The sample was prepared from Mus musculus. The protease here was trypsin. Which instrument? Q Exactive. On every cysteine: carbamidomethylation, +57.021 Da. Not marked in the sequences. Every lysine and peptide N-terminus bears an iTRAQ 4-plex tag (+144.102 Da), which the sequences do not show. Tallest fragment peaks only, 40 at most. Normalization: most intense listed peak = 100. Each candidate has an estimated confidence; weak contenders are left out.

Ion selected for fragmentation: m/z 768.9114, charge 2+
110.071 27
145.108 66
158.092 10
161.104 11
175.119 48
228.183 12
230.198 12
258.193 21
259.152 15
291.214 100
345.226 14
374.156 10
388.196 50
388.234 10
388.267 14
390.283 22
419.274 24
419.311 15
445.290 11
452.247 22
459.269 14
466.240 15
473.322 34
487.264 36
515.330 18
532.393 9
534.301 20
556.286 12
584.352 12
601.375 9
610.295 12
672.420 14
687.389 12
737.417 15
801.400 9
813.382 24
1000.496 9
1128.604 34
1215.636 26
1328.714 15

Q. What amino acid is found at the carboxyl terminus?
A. It is lysine (K).

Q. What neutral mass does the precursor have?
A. Multiplying (m/z − 1.00728) by 2 gives a neutral mass of 1535.808 Da.

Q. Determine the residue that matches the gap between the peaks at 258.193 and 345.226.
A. Peak-to-peak difference 87.033; matches serine (S), residue mass 87.032.

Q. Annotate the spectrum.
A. y1+ +K = 291.214, y2+ +V = 390.283, b1+ +L = 258.193, b2+ +S = 345.226, b6+ = 801.400, b8+ +AQ = 1000.496, y3-CH4SO+ = 473.322, y4-CH4SO+ = 601.375, y9-CH4SO+ = 1128.604, y10-CH4SO+ = 1215.636, a1+ = 230.198, whole tag = 145.108

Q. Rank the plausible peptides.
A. LSPTEEAQM(+15.99)VK
Posterior probability: 0.99
Could also be: -

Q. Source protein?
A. L-lactate dehydrogenase (Ldhal6b, Q8BVP2), residues 358 to 368.

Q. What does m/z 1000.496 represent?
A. m/z 1000.496 is labelled b8+, which refers to the first 8 residues (LSPTEEAQ), charge 1+.